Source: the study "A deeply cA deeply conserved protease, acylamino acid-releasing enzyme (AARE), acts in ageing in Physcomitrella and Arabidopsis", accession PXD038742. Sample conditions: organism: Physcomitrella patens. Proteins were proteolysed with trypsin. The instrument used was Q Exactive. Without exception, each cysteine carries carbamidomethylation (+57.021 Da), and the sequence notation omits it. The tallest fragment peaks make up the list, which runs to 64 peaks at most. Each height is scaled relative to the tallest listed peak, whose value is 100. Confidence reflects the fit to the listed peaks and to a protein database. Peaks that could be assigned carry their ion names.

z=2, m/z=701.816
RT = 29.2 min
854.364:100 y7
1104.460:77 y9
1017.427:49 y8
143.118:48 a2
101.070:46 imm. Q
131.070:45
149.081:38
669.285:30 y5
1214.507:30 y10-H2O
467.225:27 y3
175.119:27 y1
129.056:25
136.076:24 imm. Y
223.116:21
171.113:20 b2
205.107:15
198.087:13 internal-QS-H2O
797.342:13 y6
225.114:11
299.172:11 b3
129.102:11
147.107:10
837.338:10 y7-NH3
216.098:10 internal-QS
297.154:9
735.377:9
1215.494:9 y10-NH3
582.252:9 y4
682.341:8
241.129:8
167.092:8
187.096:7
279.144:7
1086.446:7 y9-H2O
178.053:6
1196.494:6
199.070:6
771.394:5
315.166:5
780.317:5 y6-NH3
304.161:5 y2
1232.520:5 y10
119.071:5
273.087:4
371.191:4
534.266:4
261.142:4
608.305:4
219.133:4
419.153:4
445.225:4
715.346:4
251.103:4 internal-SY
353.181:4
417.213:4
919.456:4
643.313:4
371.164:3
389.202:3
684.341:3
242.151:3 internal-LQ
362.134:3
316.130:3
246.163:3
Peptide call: GLQSYGQSDYER
Conf.: firm, 99%
Modifications: none | Calculated monoisotopic mass: 1401.6161 Da | Share of listed intensity explained: 63% | Bonds covered: 10 of 11 | Measured neutral mass: 1401.617 Da | Residues the ladder does not order: G1-L2